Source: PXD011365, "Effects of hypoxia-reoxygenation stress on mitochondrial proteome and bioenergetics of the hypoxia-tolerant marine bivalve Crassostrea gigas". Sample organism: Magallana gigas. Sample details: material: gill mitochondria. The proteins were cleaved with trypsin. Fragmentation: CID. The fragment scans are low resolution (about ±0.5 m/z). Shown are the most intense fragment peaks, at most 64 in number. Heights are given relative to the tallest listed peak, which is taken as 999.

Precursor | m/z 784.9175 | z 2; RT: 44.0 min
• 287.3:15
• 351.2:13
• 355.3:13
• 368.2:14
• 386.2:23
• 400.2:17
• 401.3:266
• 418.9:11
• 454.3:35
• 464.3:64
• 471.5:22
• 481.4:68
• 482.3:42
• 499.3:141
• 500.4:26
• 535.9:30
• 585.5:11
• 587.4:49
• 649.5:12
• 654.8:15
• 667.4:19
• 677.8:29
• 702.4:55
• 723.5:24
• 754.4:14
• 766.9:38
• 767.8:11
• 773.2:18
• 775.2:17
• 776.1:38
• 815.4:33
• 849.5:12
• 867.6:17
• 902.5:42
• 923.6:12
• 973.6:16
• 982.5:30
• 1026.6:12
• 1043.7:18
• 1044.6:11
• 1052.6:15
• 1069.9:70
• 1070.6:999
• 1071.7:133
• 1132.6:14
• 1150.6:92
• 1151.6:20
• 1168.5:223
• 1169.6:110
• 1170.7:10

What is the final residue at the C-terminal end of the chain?
The residue is arginine (R).

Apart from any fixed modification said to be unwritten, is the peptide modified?
Modifications to report: none.

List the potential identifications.
LTGQVPASLDSVPER (0.99)

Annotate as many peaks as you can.
1070.6 y10
401.3 y3
1168.5 b12
499.3 b5
1071.7 y10 M+1
1150.6 b12-H2O
481.4 b5-H2O
702.4 y6
587.4 y5
902.5 y8
776.1 prec-H2O++
815.4 y7
535.9 y10++
982.5 b10
1151.6 b12-H2O M+1
667.4 b7

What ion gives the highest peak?
m/z 1070.6 is due to y10, that is, the last 10 residues (PASLDSVPER), charge 1+.

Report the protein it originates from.
Protein FAM166B (CGI_10023942, K1PU44), residues 227 to 241; number of other genes with the same peptide: 2.

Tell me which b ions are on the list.
b5, b7, b10 and b12.

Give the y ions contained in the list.
y3, y5, y6, y7, y8 and y10.